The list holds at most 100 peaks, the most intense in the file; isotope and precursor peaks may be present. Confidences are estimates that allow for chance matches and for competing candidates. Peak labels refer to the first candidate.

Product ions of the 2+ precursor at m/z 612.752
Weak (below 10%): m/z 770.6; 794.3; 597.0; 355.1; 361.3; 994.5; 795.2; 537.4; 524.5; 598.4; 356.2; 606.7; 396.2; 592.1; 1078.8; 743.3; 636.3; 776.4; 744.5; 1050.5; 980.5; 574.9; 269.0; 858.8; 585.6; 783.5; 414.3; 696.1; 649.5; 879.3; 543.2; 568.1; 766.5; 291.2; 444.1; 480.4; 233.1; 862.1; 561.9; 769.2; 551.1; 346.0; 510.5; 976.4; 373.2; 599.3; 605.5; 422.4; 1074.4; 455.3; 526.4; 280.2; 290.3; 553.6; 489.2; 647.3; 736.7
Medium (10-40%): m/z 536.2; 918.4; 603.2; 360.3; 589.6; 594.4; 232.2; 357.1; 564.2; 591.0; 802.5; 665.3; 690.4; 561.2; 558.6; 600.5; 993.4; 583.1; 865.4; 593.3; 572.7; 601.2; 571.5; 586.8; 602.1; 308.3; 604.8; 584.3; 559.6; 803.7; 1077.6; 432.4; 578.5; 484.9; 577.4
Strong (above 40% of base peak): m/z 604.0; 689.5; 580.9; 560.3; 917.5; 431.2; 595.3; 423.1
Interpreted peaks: 232.2 [y2+]; 360.3 [y3+]; 431.2 [y4+]; 560.3 [y5+]; 689.5 [y6+]; 802.5 [y7+]; 917.5 [y8+]; 1077.6 [y9+]; 308.3 [b2+]; 423.1 [b3+]; 536.2 [b4+]; 665.3 [b5+]; 794.3 [b6+]; 865.4 [b7+]; 993.4 [b8+]; 1050.5 [b9+]; 414.3 [y4-NH3+]; 647.3 [b5-H2O+]; 776.4 [b6-H2O+]; 976.4 [b8-NH3+]; 604.0 [precursor-H2O++]; 361.3 [y3+ isotope]; 432.4 [y4+ isotope]; 537.4 [b4+ isotope]; 561.2 [y5+ isotope]; 690.4 [y6+ isotope]; 803.7 [y7+ isotope]; 918.4 [y8+ isotope]; 994.5 [b8+ isotope]
Possible identities:
1) M[Oxidation]C[Carbamidomethyl]DLEEAQGR 99%
Formula: C46H77N15O20S2
Calculated monoisotopic mass: 1223.4911 Da
Explained intensity: 49%
Bond coverage: 9 of 9
Observed mass: 1223.489 Da
Residues the ladder does not order: none

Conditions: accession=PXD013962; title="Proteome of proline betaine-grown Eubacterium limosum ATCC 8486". Sample origin: Eubacterium limosum. For digestion, trypsin was used. These spectra were measured on Orbitrap Fusion. Fragment tolerance: 0.5 m/z.